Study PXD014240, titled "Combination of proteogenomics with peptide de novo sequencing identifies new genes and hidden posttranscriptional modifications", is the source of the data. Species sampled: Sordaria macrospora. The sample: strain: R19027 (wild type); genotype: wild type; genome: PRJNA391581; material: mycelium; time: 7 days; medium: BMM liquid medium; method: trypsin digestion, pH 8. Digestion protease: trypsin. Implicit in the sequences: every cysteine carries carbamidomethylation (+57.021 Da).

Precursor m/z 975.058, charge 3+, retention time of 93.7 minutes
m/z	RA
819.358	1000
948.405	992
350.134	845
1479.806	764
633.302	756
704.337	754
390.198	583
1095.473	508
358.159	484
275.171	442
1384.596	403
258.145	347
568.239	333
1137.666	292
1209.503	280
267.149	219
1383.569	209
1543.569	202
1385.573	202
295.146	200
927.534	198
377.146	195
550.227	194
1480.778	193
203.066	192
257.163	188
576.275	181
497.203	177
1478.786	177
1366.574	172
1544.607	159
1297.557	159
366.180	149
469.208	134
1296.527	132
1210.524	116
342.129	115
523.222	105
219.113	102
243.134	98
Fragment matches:
275.171 → y2
390.198 → y3
576.275 → y4
633.302 → y5
704.337 → y6
819.358 → y7
948.405 → y8
1095.473 → y9
1209.503 → y10
1383.569 → y12
203.066 → b2
350.134 → b3
497.203 → b4
568.239 → b5
257.163 → y2-H2O
258.145 → y2-NH3
550.227 → b5-H2O
469.208 → a4
219.113 → internal-FA
267.149 → internal-FF-CO
295.146 → internal-FF
366.180 → internal-FFA
377.146 → internal-FND
Candidate sequences:
  SDFFAFNDYSWCSSNFEDAGWDQK (almost certain, 99%)
Mods: only the fixed ones
Monoisotopic mass: 2922.1504 Da
Bonds covered: 14 of 23
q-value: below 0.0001
Source protein: 1,3-beta-glucanosyltransferase (SMACR_03229, A0A8S8ZY83)
Taxon: Sordaria macrospora